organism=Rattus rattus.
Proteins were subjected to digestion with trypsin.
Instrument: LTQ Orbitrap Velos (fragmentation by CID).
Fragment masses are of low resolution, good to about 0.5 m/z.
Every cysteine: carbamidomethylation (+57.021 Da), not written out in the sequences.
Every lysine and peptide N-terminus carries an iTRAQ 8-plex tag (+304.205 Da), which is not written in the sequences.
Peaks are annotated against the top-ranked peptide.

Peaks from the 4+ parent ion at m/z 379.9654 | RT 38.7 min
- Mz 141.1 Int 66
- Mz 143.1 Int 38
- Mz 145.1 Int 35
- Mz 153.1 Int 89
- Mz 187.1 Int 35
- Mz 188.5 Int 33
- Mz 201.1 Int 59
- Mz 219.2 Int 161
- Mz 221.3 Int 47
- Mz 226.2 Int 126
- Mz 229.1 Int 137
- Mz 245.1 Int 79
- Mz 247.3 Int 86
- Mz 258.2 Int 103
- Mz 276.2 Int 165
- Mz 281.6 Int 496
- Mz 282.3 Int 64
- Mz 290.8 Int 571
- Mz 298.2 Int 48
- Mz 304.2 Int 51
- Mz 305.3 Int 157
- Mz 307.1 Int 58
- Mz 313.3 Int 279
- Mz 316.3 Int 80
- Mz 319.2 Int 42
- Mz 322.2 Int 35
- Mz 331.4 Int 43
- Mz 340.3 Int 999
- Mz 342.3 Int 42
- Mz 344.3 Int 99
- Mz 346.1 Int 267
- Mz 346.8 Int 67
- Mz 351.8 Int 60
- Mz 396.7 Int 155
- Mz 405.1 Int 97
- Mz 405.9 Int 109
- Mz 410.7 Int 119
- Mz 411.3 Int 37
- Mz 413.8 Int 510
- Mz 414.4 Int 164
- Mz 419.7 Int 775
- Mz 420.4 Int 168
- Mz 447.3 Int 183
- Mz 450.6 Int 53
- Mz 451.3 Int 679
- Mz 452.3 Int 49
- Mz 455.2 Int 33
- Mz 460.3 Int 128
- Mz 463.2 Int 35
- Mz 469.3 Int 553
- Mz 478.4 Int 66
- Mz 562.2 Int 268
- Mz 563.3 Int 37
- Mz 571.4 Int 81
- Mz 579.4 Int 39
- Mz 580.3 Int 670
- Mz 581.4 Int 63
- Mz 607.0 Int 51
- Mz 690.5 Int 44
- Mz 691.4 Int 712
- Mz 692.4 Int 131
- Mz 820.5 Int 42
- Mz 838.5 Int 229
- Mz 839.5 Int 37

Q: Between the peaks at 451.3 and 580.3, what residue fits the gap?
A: A difference of 129.0 is observed; it matches glutamate (E), residue mass 129.0.

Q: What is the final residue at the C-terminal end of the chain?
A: Lysine, written K.

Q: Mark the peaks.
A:
ion	m/z
y3++	340.3
b5++	419.7
b4	691.4
y1	451.3
y2	580.3
y2++	290.8
b6++	469.3
y4++	413.8
b3++	281.6
b4++	346.1
b5	838.5
b2	447.3
b4 M+1	692.4
b6-H2O++	460.3
y1++	226.2
y7++	571.4
y5++	478.4
y2 M+1	581.4
y1 M+1	452.3
b5-H2O	820.5
b5 M+1	839.5

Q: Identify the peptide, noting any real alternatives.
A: AADEFVEK
Est. probability: 99%

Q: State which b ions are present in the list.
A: b2, b3, b4, b5 and b6.

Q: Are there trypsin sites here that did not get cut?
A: None present.

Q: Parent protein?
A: Hydroxyacyl-coenzyme A dehydrogenase, mitochondrial (Hadh, Q9WVK7, Rattus norvegicus), residues 88 to 95.